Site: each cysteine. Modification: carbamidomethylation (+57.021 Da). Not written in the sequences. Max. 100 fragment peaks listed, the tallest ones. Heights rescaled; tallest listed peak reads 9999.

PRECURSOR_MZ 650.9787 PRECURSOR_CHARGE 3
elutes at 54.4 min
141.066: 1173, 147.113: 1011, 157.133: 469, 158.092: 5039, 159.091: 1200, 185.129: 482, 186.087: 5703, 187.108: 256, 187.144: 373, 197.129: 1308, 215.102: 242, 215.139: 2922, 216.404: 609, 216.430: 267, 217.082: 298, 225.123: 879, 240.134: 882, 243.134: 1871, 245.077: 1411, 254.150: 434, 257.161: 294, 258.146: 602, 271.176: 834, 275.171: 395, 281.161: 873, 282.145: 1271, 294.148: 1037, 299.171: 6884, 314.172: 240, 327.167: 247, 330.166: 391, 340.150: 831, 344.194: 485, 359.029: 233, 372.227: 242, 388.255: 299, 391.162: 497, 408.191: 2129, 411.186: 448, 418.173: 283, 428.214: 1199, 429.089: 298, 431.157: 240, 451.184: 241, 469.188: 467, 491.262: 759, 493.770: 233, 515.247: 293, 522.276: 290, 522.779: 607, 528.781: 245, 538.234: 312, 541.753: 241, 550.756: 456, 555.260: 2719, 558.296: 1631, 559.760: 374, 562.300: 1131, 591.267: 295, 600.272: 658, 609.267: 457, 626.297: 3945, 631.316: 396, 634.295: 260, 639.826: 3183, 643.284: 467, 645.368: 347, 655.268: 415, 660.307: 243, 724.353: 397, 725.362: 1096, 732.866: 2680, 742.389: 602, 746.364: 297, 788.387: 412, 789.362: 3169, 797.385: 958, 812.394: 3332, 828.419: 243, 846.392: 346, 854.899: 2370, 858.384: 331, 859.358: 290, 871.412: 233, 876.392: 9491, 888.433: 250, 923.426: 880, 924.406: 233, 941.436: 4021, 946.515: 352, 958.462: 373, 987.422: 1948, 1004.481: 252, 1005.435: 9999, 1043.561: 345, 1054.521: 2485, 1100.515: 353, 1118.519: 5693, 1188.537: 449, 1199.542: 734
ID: ELDEWYARQDEQLQK (very strong, 99%)
Modified residues: none; Calculated monoisotopic mass: 1949.9119 Da; Error: +1.2 ppm; Cleavages seen: 10 of 14; Protein match: Clathrin light chain A (CLTA, P04973); Measured neutral mass: 1949.914 Da; Residues whose order the peaks leave open: E1-L2, Q9-Q12
Fragment matches: y1 = 147.113; immonium W = 159.091; a2 = 215.139; b2-H2O = 225.123; b2 = 243.134; y2-H2O = 257.161; y2-NH3 = 258.146; y2 = 275.171; a3 = 330.166; b3-H2O = 340.150; y3 = 388.255; internal DEW = 431.157; b4-H2O = 469.188; y8++ = 522.779; y9++ = 558.296; y10-NH3++ = 631.316; y10++ = 639.826; b5-H2O = 655.268; y11-NH3++ = 724.353; y11++ = 732.866; y12-H2O++ = 788.387; y12++ = 797.385; y13-NH3++ = 846.392; y13++ = 854.899; y7-NH3 = 871.412; y7 = 888.433

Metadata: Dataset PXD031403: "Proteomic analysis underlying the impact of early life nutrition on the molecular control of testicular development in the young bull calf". This sample is of Bos taurus origin. Sample conditions: material: testes parenchyma. Digestion enzyme: trypsin. Acquisition details: instrument Q Exactive, fragmentation HCD.